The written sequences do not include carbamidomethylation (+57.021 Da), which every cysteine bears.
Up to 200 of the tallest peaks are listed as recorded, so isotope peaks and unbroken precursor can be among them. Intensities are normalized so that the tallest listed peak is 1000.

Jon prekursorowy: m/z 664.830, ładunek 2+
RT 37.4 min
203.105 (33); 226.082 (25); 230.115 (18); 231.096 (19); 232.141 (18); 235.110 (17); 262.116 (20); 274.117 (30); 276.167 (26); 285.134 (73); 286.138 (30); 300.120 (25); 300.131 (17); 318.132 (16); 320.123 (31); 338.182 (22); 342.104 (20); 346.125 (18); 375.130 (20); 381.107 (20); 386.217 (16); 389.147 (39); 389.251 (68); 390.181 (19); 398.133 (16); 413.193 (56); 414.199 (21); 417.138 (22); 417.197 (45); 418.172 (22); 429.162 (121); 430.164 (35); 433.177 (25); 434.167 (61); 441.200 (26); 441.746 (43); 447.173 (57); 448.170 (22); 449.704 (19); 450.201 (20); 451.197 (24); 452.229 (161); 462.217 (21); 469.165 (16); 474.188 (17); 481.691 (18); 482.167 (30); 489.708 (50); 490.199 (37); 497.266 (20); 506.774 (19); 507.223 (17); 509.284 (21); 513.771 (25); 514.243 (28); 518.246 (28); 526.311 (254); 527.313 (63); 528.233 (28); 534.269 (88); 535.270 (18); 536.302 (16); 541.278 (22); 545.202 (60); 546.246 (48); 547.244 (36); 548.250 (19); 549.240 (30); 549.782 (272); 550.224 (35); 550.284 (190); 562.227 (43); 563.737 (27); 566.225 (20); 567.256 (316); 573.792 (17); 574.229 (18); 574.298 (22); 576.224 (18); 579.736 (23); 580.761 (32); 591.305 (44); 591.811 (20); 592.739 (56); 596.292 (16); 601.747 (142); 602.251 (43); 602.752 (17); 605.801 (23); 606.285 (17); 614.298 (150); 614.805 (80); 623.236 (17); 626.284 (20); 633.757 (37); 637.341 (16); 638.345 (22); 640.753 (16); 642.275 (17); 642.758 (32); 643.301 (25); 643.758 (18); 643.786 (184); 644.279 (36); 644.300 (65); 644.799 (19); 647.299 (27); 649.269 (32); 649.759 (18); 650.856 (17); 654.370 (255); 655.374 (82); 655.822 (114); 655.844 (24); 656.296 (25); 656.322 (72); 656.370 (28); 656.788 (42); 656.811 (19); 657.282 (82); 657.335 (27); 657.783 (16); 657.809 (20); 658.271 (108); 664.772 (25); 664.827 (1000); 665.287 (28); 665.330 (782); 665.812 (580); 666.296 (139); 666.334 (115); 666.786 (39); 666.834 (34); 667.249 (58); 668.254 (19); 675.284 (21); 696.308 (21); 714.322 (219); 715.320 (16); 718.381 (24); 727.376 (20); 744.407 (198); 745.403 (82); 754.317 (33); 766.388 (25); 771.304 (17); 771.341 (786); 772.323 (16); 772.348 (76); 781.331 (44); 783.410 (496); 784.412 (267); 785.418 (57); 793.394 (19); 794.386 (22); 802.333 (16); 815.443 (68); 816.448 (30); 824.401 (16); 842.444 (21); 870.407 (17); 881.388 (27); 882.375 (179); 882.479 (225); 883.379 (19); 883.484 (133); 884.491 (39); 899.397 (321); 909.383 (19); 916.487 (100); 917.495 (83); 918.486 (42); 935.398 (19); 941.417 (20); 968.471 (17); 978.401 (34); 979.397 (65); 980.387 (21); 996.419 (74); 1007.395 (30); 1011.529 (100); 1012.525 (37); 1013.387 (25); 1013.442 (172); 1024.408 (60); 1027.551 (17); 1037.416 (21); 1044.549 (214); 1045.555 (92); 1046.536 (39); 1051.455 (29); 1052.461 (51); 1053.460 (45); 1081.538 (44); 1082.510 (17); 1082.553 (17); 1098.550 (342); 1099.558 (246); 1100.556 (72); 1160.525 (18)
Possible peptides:
1. TESEVEQHLTR, probability 0.99
Chemical formula: C54H89N17O22
Explained intensity: 44%
Precursor neutral mass: 1327.645 Da
Peptide ends: one end was not made by the enzyme
Annotated peaks: a2 = 203.105, b2 = 231.096, y2 = 276.167, b3-H2O = 300.120, b3 = 318.132, internal ESE = 346.125, y3 = 389.251, b4-H2O = 429.162, b4-H2O isotope = 430.164, y7^2 = 441.746, b4 = 447.173, y8-H2O^2 = 497.266, y4-NH3 = 509.284, b9-H2O^2 = 518.246, y4 = 526.311, y4 isotope = 527.313, b5-H2O = 528.233, y9-NH3^2 = 541.278, b5 = 546.246, b5 isotope = 547.244, b5 2nd isotope = 548.250, y9^2 = 549.782, y9^2 isotope = 550.284, y10-NH3^2 = 605.801, y10^2 = 614.298, y10^2 isotope = 614.805, y5-NH3 = 637.341, y5 = 654.370, y5 isotope = 655.374, precursor-H2O^2 = 655.822, precursor-H2O^2 isotope = 656.322, b6-H2O = 657.282, precursor^2 = 664.827, precursor^2 isotope = 665.330, b6 = 675.284, y6-NH3 = 766.388, y6 = 783.410, y6 isotope = 784.412, y6 2nd isotope = 785.418, y7 = 882.479, y7 isotope = 883.484, y7 2nd isotope = 884.491, y8 = 1011.529, y8 isotope = 1012.525, y9-NH3 = 1081.538, y9 = 1098.550, y9 isotope = 1099.558, y9 2nd isotope = 1100.556

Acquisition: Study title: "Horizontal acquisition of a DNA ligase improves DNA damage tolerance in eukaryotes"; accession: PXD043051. Sample: Adineta vaga. Recorded for this sample: material: whole animal soluble protein extract. Digestion: trypsin. The instrument in this experiment was timsTOF Pro.